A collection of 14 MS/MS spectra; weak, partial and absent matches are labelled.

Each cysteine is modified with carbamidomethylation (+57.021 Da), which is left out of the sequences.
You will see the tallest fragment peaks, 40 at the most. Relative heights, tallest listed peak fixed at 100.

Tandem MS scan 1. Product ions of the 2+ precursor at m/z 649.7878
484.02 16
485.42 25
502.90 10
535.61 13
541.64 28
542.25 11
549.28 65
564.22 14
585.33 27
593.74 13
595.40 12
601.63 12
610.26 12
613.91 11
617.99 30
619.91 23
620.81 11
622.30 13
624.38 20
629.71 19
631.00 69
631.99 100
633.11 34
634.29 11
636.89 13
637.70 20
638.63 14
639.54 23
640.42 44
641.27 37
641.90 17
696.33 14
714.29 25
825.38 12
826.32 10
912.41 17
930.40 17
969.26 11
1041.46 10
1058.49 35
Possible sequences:
* ESLGSEM(ox)PYNR (0.99)
Formula: C53H83N15O21S
Theoretical neutral mass: 1297.5609 Da
Peaks accounted for:
  549.28 y(4)
  696.33 y(5)
  825.38 y(6)
  912.41 y(7)
  969.26 y(8)
  485.42 y(8)^2
  585.33 b(6)-H2O or y(10)^2
  640.42 p-H2O^2

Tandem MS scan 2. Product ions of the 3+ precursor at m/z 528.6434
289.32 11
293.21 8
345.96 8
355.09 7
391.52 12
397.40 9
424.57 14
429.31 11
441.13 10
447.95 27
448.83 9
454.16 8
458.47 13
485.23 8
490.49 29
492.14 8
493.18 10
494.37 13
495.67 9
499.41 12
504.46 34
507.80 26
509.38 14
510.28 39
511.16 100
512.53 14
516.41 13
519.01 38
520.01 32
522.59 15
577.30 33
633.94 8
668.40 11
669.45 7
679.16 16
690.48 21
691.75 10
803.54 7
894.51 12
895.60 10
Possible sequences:
* GGLNVGAVLILPEGFK (0.90)
Formula: C74H122N18O20
Theoretical neutral mass: 1582.9083 Da
Peaks accounted for:
  577.30 y(5)
  289.32 y(5)^2
  690.48 y(6)
  345.96 y(6)^2
  803.54 y(7)
  679.16 y(13)^2
  441.13 b(5)
  668.40 b(8)
  391.52 b(9)^2
  894.51 b(10)
  447.95 b(10)^2
  504.46 b(11)^2

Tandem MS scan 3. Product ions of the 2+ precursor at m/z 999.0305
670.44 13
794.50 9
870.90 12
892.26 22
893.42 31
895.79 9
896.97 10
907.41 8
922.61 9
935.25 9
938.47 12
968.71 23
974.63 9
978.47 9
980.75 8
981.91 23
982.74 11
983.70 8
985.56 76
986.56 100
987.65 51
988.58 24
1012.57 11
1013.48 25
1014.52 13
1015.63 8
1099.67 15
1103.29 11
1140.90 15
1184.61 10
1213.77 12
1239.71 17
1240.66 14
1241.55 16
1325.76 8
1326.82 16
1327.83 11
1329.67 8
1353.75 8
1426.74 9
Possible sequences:
* VDPCTVLNLPPGEAFVLR (0.60)
Peaks accounted for:
  985.56 y(9)
  1325.76 y(12)
  892.26 y(16)^2
  1012.57 b(9)

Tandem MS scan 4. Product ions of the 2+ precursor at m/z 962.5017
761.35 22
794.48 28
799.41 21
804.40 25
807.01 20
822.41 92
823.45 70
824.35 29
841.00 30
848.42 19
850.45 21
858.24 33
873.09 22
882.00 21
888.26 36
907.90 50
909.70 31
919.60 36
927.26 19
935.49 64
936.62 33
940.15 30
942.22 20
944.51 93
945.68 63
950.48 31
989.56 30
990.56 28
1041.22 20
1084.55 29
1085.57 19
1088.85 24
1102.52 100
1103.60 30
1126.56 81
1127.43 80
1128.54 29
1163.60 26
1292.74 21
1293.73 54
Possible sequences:
* GIFWQEDIIPFFQGVK (0.90)
Formula: C95H134N20O23
Theoretical neutral mass: 1922.9931 Da
Peaks accounted for:
  822.41 y(7)
  935.49 y(8)
  1163.60 y(10)
  1292.74 y(11)
  761.35 b(6)
  989.56 b(8)
  1102.52 b(9)
  1084.55 b(9)-H2O
  848.42 a(7)
  804.40 y(7)-H2O or y(13)^2
  936.62 y(8) 13C
  1085.57 b(9)-H2O 13C
  1103.60 b(9) 13C

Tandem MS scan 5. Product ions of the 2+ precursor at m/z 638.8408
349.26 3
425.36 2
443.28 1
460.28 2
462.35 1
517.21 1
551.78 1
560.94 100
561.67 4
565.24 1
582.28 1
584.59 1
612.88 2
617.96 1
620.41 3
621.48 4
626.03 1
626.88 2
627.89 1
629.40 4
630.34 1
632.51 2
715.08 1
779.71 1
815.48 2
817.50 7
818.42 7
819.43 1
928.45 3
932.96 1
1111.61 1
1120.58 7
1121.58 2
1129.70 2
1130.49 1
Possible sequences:
* GVPDFWLIAMK (0.90)
Formula: C62H93N13O14S
Theoretical neutral mass: 1275.6686 Da
Peaks accounted for:
  349.26 y(3)
  462.35 y(4)
  1120.58 y(9)
  560.94 y(9)^2
  815.48 b(7)
  928.45 b(8)
  1121.58 y(9) 13C

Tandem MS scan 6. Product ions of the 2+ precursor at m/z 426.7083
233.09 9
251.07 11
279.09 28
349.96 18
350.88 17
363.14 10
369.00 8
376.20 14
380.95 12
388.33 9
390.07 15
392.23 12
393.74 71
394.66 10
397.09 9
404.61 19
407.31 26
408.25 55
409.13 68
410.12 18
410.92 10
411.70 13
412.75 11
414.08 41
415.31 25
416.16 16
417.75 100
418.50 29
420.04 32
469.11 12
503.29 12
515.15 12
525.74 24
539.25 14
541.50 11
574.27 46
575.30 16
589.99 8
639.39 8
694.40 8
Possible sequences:
* YDALENK (0.85)
Formula: C37H57N9O14
Theoretical neutral mass: 851.4025 Da
Peaks accounted for:
  390.07 y(3)
  503.29 y(4)
  574.27 y(5)
  279.09 b(2)
  349.96 b(3)
  251.07 a(2)
  417.75 p-H2O^2
  575.30 y(5) 13C

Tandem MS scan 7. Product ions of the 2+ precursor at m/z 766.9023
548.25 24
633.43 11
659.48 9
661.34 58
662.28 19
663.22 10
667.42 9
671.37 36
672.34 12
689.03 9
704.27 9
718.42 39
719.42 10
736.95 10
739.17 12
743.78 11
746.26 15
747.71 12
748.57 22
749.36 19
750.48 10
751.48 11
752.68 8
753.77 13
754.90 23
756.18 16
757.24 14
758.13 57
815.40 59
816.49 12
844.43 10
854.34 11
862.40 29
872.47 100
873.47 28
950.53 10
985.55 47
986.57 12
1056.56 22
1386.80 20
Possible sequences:
* AEYLALGGSPDQALK (0.99)
Formula: C68H109N17O23
Theoretical neutral mass: 1531.7882 Da
Peaks accounted for:
  671.37 y(6)
  815.40 y(8)
  872.47 y(9)
  985.55 y(10)
  1056.56 y(11)
  548.25 b(5)
  661.34 b(6)
  718.42 b(7)
  862.40 b(9)
  1386.80 b(14)
  844.43 b(9)-H2O
  633.43 a(6)
  758.13 p-H2O^2
  662.28 b(6) 13C
  672.34 y(6) 13C
  719.42 b(7) 13C
  816.49 y(8) 13C
  873.47 y(9) 13C
  986.57 y(10) 13C

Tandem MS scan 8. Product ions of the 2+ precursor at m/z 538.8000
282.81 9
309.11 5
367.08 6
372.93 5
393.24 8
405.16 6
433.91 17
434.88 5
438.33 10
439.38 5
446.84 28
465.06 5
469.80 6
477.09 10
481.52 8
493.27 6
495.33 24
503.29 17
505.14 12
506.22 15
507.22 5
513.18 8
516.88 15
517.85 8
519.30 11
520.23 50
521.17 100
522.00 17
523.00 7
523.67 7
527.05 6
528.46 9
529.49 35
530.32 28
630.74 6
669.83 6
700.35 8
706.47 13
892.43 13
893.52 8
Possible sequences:
* SPWWFIIK (0.99)
Formula: C57H77N11O10
Theoretical neutral mass: 1075.5855 Da
Peaks accounted for:
  520.23 y(4)
  706.47 y(5)
  892.43 y(6)
  446.84 y(6)^2
  495.33 y(7)^2
  503.29 y(4)-NH3
  529.49 p-H2O^2
  893.52 y(6) 13C

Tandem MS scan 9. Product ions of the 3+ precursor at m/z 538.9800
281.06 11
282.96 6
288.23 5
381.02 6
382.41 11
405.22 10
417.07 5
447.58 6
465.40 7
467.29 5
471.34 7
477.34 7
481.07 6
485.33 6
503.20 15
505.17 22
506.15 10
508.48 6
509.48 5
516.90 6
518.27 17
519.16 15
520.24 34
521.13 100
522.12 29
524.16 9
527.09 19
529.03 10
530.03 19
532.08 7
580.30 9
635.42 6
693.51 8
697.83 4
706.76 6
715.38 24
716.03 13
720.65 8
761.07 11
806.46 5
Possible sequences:
* ANPIALLLSSSM(ox)LLR (0.99)
Formula: C71H127N19O21S
Theoretical neutral mass: 1613.9175 Da
Peaks accounted for:
  288.23 y(2)
  635.42 y(5)
  405.22 y(7)^2
  518.27 y(9)^2
  715.38 y(13)^2
  282.96 b(3)
  467.29 b(5)
  580.30 b(6)
  693.51 b(7)
  806.46 b(8)

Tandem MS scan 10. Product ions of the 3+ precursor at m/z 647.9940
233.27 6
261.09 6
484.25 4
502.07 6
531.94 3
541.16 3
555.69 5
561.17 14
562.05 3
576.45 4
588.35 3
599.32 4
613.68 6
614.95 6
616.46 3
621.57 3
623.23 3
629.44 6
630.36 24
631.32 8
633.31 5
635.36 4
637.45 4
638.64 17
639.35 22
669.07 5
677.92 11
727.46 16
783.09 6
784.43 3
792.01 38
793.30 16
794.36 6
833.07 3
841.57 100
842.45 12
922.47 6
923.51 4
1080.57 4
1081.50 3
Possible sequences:
* FLVEVQNEHNVSEAQAK (0.90)
Formula: C84H132N24O29
Theoretical neutral mass: 1940.9592 Da
Peaks accounted for:
  633.31 y(6)
  677.92 y(12)^2
  727.46 y(13)^2
  792.01 y(14)^2
  841.57 y(15)^2
  261.09 b(2)
  588.35 b(5)
  233.27 a(2)

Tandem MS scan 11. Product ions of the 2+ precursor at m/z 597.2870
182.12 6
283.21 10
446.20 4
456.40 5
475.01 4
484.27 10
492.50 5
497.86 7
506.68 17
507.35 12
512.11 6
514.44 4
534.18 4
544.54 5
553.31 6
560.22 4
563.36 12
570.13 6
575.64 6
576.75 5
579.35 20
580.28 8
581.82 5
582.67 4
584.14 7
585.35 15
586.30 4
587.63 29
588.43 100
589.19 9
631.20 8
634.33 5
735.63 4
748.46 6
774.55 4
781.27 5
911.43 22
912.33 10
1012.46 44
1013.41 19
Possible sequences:
* KGMFVANYTY (0.99)
Formula: C56H80N12O15S
Theoretical neutral mass: 1192.5587 Da
Peaks accounted for:
  182.12 y(1)
  283.21 y(2)
  560.22 y(4)
  631.20 y(5)
  563.36 b(5)
  634.33 b(6)
  748.46 b(7)
  911.43 b(8)
  1012.46 b(9)
  588.43 p-H2O^2
  912.33 b(8) 13C
  1013.41 b(9) 13C

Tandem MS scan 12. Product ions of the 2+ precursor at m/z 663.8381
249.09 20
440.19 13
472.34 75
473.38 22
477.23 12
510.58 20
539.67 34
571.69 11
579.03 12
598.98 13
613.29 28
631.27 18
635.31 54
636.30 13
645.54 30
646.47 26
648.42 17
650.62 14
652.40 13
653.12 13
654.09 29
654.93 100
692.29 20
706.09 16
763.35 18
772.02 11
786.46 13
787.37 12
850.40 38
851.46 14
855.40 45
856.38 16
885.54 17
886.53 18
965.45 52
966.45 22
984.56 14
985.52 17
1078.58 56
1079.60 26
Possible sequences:
* TFIDSQYPLSR (0.99)
Formula: C60H91N15O19
Theoretical neutral mass: 1325.6616 Da
Peaks accounted for:
  472.34 y(4)
  635.31 y(5)
  763.35 y(6)
  850.40 y(7)
  965.45 y(8)
  1078.58 y(9)
  539.67 y(9)^2
  613.29 y(10)^2
  249.09 b(2)
  477.23 b(4)
  692.29 b(6)
  855.40 b(7)
  654.93 p-H2O^2
  473.38 y(4) 13C
  636.30 y(5) 13C
  851.46 y(7) 13C
  856.38 b(7) 13C
  966.45 y(8) 13C
  1079.60 y(9) 13C

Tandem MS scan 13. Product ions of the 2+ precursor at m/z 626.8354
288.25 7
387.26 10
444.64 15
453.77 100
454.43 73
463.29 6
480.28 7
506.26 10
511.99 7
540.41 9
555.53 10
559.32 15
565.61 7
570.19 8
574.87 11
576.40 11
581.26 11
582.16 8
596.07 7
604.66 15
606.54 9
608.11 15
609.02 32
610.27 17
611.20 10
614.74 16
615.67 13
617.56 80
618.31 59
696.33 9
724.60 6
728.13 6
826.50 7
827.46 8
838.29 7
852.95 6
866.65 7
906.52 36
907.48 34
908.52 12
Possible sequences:
* IGADSHLGDVIR (0.98)
Formula: C53H89N17O18
Theoretical neutral mass: 1251.6571 Da
Peaks accounted for:
  288.25 y(2)
  387.26 y(3)
  559.32 y(5)
  506.26 y(9)^2
  581.26 b(6)
  866.65 b(9)
  617.56 p-H2O^2

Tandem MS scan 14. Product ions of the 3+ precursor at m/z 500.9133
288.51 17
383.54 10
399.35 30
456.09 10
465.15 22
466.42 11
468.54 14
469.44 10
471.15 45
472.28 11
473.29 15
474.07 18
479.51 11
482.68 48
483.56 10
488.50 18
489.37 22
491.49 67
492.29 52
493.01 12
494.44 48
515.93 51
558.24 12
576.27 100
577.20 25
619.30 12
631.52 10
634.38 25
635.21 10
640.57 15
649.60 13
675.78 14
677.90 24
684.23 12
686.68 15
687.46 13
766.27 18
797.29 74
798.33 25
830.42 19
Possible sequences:
* RAQDYYKPGSMGK (0.99)
Formula: C65H101N19O20S
Theoretical neutral mass: 1499.7191 Da
Peaks accounted for:
  576.27 y(6)
  288.51 y(6)^2
  515.93 y(9)^2
  471.15 b(4)
  634.38 b(5)
  797.29 b(6)
  399.35 b(6)^2
  649.60 b(11)^2
  677.90 b(12)^2
  472.28 b(4) 13C
  577.20 y(6) 13C
  635.21 b(5) 13C
  798.33 b(6) 13C

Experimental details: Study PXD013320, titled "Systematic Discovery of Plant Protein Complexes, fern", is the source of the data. Taxonomy: Ceratopteris richardii. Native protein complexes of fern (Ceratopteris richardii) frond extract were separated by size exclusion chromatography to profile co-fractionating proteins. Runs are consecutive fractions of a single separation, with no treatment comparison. Protein digestion was performed with trypsin. Instrument: Orbitrap Fusion. Fragment tolerance: 0.5 m/z.